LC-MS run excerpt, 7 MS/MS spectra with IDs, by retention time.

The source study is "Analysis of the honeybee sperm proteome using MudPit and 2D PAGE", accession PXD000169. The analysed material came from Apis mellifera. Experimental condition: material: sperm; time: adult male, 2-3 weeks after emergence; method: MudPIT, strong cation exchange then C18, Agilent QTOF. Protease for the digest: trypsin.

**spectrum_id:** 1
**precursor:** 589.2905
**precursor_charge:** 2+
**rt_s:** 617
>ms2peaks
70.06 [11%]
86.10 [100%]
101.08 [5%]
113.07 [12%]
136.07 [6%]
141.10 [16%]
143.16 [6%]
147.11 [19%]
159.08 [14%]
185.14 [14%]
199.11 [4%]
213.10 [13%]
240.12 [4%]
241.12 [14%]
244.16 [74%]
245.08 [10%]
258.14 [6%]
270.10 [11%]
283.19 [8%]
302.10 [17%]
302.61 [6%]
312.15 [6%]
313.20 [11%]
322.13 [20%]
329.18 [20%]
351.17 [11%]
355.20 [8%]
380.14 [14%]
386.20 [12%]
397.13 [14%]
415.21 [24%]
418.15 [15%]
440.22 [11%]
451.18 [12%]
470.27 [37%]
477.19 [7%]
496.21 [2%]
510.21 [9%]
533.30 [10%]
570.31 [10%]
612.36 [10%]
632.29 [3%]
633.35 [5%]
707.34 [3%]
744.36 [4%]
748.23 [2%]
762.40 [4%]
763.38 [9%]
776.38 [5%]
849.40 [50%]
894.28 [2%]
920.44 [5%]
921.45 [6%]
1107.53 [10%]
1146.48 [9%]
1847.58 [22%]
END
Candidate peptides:
1) SGLASEYPEPK, probability 0.99
Modified residues: none; Intensity explained: 50%; Bonds covered: 5 of 10
Peak assignments: 86.10 = L/I immonium; 244.16 = y2; 849.40 = y7; 470.27 = y4; 329.18 = b4; 147.11 = y1; 380.14 = internal-SEY; 159.08 = internal-AS; 451.18 = internal-ASEY; 70.06 = P immonium; 355.20 = y3-H2O; 477.19 = internal-SEYP; 258.14 = b3; 136.07 = Y immonium; 920.44 = y8; 744.36 = y6-H2O

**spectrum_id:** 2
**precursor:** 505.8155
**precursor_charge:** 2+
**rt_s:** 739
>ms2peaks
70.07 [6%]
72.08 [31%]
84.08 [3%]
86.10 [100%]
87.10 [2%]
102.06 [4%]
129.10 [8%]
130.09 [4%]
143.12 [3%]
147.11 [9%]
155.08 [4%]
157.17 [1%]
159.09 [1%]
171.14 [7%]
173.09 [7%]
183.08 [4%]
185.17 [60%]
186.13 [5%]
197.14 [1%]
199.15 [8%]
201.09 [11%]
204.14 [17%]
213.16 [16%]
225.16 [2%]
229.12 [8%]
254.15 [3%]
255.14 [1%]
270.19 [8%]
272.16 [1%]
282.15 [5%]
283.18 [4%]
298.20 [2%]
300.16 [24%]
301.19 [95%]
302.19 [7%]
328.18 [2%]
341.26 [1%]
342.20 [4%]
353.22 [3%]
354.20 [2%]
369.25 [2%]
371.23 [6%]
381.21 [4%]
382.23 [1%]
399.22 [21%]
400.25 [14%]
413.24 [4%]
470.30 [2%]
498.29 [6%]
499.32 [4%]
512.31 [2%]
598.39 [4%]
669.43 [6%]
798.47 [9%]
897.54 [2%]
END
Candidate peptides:
1) IVEAVVVPGK, probability 0.99
Modified residues: none; Intensity explained: 87%; Bonds covered: 9 of 9
Peak assignments: 86.10 = L/I immonium; 301.19 = y3; 185.17 = a2; 72.08 = V immonium; 300.16 = internal-VEA; 399.22 = internal-VEAV; 204.14 = y2; 213.16 = b2; 400.25 = y4; 798.47 = y8; 147.11 = y1; 270.19 = internal-AVV; 229.12 = internal-VE; 199.15 = internal-VV; 129.10 = y1-H2O; 302.19 = y3 M+1; 70.07 = P immonium; 669.43 = y7; 282.15 = internal-VEA-H2O; 342.20 = b3; 283.18 = y3-H2O; 499.32 = y5; 130.09 = y1-NH3; 102.06 = E immonium; 413.24 = b4; 155.08 = internal-PG; 598.39 = y6; 84.08 = K-NH3 immonium; 254.15 = internal-VPG; 353.22 = internal-VVPG; 369.25 = internal-AVVV; 897.54 = y9; 512.31 = b5

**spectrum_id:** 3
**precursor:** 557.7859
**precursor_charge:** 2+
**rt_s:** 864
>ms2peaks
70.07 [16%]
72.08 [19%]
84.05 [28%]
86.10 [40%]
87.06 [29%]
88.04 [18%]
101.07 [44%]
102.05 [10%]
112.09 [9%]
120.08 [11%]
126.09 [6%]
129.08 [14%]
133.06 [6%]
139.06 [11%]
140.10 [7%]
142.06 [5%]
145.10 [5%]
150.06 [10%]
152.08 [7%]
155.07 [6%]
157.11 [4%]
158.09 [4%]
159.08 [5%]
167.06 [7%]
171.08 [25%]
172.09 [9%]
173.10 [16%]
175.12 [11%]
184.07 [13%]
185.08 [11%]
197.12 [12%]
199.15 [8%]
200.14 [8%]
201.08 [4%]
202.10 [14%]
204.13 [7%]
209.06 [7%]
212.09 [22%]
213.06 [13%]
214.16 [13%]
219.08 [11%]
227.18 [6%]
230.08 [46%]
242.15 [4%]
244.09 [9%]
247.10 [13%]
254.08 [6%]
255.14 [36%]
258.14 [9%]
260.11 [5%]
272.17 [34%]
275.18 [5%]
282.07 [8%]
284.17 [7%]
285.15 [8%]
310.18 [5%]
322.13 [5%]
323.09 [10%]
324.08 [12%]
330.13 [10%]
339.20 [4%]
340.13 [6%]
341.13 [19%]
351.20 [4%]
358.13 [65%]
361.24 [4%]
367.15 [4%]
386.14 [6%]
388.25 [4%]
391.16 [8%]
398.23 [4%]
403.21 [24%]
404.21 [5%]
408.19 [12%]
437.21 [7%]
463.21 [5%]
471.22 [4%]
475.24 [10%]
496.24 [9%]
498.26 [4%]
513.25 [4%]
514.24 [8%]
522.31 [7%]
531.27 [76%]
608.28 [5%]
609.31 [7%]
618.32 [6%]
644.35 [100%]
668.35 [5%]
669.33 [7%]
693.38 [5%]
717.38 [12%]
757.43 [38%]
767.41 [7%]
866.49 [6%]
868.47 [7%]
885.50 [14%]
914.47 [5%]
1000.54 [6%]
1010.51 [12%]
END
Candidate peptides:
1) NDQIIQMPR, probability 0.99
Modified residues: none; Intensity explained: 52%; Bonds covered: 8 of 8
Peak assignments: 644.35 = y5; 531.27 = y4; 358.13 = b3; 230.08 = b2; 101.07 = Q immonium; 86.10 = L/I immonium; 757.43 = y6; 255.14 = y2-NH3; 272.17 = y2; 87.06 = a1; 403.21 = y3; 88.04 = D immonium; 70.07 = P immonium; 885.50 = y7; 214.16 = internal-QI-CO; 175.12 = y1; 330.13 = a3; 244.09 = internal-DQ; 112.09 = R-NH3 immonium; 514.24 = y4-NH3; 868.47 = y7-NH3; 340.13 = b3-H2O; 227.18 = internal-II; 1000.54 = y8; 260.11 = internal-QM; 471.22 = b4; 158.09 = y1-NH3; 242.15 = internal-QI

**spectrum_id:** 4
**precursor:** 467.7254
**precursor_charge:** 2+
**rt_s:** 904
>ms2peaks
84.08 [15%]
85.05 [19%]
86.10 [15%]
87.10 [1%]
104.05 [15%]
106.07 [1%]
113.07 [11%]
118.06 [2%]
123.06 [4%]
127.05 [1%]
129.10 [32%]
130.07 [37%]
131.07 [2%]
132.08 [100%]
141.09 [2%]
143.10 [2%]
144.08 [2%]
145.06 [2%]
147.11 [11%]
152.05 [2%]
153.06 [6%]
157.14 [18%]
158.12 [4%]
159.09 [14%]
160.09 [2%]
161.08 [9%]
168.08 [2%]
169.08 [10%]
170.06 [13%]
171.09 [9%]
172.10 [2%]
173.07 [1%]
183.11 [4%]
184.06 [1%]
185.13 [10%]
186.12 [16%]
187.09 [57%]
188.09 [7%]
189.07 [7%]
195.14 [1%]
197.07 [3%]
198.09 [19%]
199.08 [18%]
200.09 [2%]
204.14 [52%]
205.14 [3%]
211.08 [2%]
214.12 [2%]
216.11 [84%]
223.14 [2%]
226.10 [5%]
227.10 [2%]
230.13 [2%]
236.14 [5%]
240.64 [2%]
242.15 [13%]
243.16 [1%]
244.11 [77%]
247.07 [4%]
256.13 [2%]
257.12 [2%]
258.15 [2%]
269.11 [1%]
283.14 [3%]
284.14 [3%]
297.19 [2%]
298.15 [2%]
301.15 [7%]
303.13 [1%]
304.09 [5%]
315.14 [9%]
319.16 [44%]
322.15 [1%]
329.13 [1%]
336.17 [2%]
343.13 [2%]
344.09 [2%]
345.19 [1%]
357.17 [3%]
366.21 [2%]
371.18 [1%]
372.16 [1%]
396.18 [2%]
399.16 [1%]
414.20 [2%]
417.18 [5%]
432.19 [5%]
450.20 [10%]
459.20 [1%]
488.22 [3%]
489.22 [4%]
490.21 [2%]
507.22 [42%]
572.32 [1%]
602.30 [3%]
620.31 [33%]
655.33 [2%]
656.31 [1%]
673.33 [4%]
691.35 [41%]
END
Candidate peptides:
1) GWALGMDGK, probability 0.99
Modified residues: none; Intensity explained: 59%; Bonds covered: 7 of 8
Peak assignments: 216.11 = a2; 244.11 = b2; 204.14 = y2; 319.16 = y3; 507.22 = y5; 691.35 = y7; 620.31 = y6; 129.10 = y1-H2O; 157.14 = internal-AL-CO; 186.12 = y2-H2O; 86.10 = L/I immonium; 84.08 = K-NH3 immonium; 104.05 = M immonium; 159.09 = W immonium; 242.15 = internal-ALG; 147.11 = y1; 185.13 = internal-AL; 450.20 = y4; 315.14 = b3; 161.08 = internal-GM-CO; 301.15 = y3-H2O; 189.07 = internal-GM; 226.10 = b2-H2O; 304.09 = internal-GMD; 432.19 = y4-H2O; 417.18 = internal-LGMD; 489.22 = y5-H2O; 673.33 = y7-H2O; 602.30 = y6-H2O; 205.14 = y2 M+1; 243.16 = internal-ALG M+1; 87.10 = L/I immonium M+1

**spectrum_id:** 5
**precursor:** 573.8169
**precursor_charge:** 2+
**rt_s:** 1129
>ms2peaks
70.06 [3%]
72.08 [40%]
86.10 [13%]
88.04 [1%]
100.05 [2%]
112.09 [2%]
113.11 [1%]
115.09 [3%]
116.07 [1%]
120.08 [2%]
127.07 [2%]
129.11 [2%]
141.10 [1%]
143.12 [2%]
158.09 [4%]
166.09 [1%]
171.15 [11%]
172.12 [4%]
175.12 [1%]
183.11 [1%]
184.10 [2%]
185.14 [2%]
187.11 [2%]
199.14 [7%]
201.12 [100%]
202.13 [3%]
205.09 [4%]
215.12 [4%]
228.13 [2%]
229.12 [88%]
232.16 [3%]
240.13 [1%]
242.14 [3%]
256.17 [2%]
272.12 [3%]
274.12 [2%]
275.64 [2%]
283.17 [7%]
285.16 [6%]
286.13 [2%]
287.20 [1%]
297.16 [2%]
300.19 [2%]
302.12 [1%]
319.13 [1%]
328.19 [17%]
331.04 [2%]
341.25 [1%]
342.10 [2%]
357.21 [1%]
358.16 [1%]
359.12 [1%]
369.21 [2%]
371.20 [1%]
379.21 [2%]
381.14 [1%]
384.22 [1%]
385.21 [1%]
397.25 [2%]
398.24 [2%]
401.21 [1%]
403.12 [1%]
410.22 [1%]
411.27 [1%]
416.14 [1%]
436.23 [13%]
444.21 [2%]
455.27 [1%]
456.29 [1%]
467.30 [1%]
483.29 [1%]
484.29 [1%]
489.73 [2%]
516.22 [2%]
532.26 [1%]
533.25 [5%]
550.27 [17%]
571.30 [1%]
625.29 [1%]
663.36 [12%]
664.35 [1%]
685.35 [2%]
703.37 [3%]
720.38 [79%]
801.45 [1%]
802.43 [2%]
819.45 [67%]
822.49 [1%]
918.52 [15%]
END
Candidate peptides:
1) DLVVGINGFGR, probability 0.99
Modified residues: none; Intensity explained: 84%; Bonds covered: 8 of 10
Peak assignments: 201.12 = a2; 229.12 = b2; 720.38 = y7; 819.45 = y8; 72.08 = V immonium; 328.19 = b3; 550.27 = y5; 918.52 = y9; 86.10 = L/I immonium; 436.23 = y4; 663.36 = y6; 171.15 = internal-VV-CO; 199.14 = internal-VV; 285.16 = internal-GIN; 533.25 = y5-NH3; 215.12 = y2-NH3; 158.09 = y1-NH3; 703.37 = y7-NH3; 202.13 = a2 M+1; 300.19 = a3; 256.17 = internal-VVG; 275.64 = y5++; 379.21 = y3; 228.13 = internal-IN; 120.08 = F immonium; 112.09 = R-NH3 immonium; 802.43 = y8-NH3; 410.22 = y8++; 175.12 = y1; 88.04 = a1; 384.22 = internal-VGIN

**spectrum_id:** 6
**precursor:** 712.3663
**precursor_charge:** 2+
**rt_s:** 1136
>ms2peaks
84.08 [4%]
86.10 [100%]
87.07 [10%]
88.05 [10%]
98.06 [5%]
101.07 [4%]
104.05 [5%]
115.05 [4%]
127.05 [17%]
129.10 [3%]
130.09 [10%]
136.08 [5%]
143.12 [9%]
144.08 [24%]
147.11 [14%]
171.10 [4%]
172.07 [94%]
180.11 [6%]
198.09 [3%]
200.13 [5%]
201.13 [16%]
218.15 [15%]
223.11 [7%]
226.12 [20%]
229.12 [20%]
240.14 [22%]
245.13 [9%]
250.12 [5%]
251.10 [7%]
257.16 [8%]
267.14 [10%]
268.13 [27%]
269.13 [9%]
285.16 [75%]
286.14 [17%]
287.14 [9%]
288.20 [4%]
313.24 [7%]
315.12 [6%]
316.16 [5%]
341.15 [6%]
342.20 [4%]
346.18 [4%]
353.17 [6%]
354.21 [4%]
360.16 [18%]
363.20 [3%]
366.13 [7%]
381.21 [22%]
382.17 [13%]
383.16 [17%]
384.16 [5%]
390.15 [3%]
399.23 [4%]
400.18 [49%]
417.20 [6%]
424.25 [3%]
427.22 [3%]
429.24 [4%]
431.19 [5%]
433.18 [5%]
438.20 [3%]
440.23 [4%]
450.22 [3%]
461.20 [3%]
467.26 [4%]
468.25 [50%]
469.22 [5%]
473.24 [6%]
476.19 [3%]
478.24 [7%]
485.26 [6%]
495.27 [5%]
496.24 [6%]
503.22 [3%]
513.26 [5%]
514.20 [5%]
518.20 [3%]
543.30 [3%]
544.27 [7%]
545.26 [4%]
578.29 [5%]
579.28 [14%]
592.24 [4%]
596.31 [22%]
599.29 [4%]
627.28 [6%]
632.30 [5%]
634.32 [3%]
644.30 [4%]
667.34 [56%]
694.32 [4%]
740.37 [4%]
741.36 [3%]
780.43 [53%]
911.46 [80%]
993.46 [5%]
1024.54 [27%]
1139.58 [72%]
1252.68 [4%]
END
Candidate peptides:
1) NGIDIMLAQSYAK, probability 0.99
Modified residues: none; Intensity explained: 78%; Bonds covered: 11 of 12
Peak assignments: 86.10 = L/I immonium; 172.07 = b2; 911.46 = y8; 285.16 = b3; 1139.58 = y10; 667.34 = y6; 780.43 = y7; 468.25 = y4; 400.18 = b4; 268.13 = b3-NH3; 1024.54 = y9; 144.08 = a2; 381.21 = y3; 596.31 = y5; 229.12 = internal-ID; 360.16 = internal-DIM; 383.16 = b4-NH3; 286.14 = internal-GID; 201.13 = y2-NH3; 218.15 = y2; 579.28 = y5-NH3; 147.11 = y1; 382.17 = b4-H2O; 267.14 = b3-H2O; 130.09 = y1-NH3; 245.13 = internal-IM; 269.13 = internal-AQS-H2O; 287.14 = internal-AQS; 257.16 = a3; 251.10 = internal-SY; 223.11 = internal-SY-CO; 496.24 = b5-NH3; 473.24 = internal-IDIM; 627.28 = b6-NH3; 495.27 = b5-H2O; 136.08 = Y immonium; 513.26 = b5; 384.16 = b4-NH3 M+1; 578.29 = y5-H2O; 104.05 = M immonium; 316.16 = internal-MLA; 342.20 = internal-IDI; 644.30 = b6; 101.07 = Q immonium; 740.37 = b7-NH3; 399.23 = internal-GIDI; 1252.68 = y11; 741.36 = b7-NH3 M+1; 129.10 = y1-H2O

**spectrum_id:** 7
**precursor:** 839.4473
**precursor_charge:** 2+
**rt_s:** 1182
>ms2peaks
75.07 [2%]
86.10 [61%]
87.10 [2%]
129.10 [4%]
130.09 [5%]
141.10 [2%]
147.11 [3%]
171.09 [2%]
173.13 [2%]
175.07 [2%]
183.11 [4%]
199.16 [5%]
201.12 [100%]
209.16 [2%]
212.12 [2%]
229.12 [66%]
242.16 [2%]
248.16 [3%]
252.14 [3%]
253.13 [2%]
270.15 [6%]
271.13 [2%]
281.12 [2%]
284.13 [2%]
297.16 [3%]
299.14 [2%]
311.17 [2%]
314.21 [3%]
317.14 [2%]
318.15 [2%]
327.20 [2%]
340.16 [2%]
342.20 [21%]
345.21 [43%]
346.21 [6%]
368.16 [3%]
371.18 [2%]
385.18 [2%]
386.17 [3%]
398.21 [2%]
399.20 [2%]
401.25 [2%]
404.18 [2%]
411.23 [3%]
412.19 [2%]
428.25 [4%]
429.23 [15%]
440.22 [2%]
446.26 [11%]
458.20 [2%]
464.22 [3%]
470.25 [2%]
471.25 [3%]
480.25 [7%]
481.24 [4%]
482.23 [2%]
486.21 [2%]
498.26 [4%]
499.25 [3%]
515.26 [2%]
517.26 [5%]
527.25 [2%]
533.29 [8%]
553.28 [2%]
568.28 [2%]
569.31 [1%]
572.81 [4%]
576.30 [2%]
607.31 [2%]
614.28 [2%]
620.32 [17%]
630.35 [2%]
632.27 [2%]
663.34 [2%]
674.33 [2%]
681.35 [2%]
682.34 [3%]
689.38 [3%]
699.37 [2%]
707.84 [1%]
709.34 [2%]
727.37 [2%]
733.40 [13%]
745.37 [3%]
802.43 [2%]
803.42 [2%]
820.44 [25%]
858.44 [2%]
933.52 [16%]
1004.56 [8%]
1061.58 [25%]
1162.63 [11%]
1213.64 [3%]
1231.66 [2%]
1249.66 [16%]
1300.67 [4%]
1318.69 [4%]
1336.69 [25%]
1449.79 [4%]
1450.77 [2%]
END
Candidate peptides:
1) DIISSTGALSLSSTPTK, probability 0.99
Modified residues: none; Intensity explained: 78%; Bonds covered: 15 of 16
Peak assignments: 201.12 = a2; 229.12 = b2; 86.10 = L/I immonium; 345.21 = y3; 1336.69 = y14; 1061.58 = y11; 820.44 = y8; 342.20 = b3; 620.32 = y6; 933.52 = y9; 1249.66 = y13; 429.23 = b4; 733.40 = y7; 1162.63 = y12; 446.26 = y4; 1004.56 = y10; 533.29 = y5; 130.09 = y1-NH3; 129.10 = y1-H2O; 428.25 = y4-H2O; 572.81 = y12-H2O++; 1318.69 = y14-H2O; 1449.79 = y15; 411.23 = b4-H2O; 248.16 = y2; 745.37 = b8; 147.11 = y1; 314.21 = a3; 87.10 = L/I immonium M+1; 858.44 = b9; 802.43 = y8-H2O; 317.14 = internal-STGA; 803.42 = y8-NH3; 327.20 = y3-H2O; 727.37 = b8-H2O; 1450.77 = y15 M+1; 175.07 = internal-SS; 674.33 = b7; 1231.66 = y13-H2O